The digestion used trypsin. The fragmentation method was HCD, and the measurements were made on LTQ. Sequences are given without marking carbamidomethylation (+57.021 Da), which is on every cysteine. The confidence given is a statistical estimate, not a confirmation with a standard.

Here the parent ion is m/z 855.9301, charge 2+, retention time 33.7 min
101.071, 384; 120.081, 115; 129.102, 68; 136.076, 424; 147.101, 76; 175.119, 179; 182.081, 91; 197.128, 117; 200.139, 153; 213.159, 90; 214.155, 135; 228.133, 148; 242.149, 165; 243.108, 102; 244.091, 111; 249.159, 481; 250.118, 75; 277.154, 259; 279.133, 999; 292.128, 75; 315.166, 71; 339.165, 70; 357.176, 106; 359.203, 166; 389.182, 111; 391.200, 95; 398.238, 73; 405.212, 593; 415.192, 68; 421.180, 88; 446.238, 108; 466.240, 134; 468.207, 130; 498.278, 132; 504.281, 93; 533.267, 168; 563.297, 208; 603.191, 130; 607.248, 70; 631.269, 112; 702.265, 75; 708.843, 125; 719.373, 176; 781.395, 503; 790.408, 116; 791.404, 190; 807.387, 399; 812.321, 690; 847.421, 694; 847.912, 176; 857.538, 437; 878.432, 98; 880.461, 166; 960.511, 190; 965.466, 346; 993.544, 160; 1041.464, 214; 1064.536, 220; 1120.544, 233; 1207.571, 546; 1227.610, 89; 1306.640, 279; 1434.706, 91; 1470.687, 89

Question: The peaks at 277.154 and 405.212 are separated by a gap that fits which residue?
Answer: The separation is 128.058, consistent with glutamine (Q) at residue mass 128.059.

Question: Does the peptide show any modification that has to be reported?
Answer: No.

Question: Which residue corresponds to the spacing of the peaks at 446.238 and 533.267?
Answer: That is a gap of 87.029, so it matches serine (S) (residue mass 87.032).

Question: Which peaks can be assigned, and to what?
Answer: y1 +R at 175.119, y3 +PS at 359.203, y4 +S at 446.238, y5 +S at 533.267, y7 +SV at 719.373, y8 +A at 790.408, y9 +G at 847.421, y10 +L at 960.511, y11 +C at 1120.544, y12 +S at 1207.571, y13 +V at 1306.640, y14 +Q at 1434.706, b2 +YI at 277.154, b3 +Q at 405.212, b4 +V at 504.281, y14-H2O 2+ at 708.843, a2 at 249.159, internal LGA at 242.149, internal QVS at 315.166, immonium Q at 101.071, immonium Y at 136.076

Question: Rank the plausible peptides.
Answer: YIQVSCLGASVSSPSR
Posterior probability: 99%

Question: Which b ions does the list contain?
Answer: b2, b3 and b4.